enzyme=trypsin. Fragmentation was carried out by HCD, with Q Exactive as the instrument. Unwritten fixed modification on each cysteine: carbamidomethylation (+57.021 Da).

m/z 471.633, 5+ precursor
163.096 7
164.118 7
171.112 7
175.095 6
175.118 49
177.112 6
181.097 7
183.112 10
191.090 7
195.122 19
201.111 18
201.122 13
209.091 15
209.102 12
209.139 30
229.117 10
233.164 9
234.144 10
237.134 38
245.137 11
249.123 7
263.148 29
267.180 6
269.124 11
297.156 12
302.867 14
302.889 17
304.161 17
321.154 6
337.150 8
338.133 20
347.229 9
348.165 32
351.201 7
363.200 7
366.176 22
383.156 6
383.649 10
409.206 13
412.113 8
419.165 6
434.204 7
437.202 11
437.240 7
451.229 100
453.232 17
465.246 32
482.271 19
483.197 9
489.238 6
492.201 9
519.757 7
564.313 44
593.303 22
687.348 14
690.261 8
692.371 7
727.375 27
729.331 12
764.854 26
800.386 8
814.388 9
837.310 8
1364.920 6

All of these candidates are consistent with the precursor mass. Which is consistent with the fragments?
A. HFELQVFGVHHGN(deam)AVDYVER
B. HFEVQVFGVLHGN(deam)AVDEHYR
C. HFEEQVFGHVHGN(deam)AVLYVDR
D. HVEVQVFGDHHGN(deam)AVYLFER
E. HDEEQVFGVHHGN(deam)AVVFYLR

Selected: D, HVEVQVFGDHHGN(deam)AVYLFER. How many b and y ions does each candidate match? 3 for A, 3 for B, 1 for C, 14 for D and 1 for E.

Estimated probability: 0.85
Marked peaks:
175.118 → y1
304.161 → y2
451.229 → y3
564.313 → y4
727.375 → y5
237.134 → b2
366.176 → b3
465.246 → b4
593.303 → b5
297.156 → b5 2+
692.371 → b6
729.331 → b13 2+
764.854 → b14 2+
814.388 → b15 2+
434.204 → y3-NH3
348.165 → b3-H2O
209.139 → a2
171.112 → int(AV)
201.122 → int(VE-CO)
229.117 → int(VE)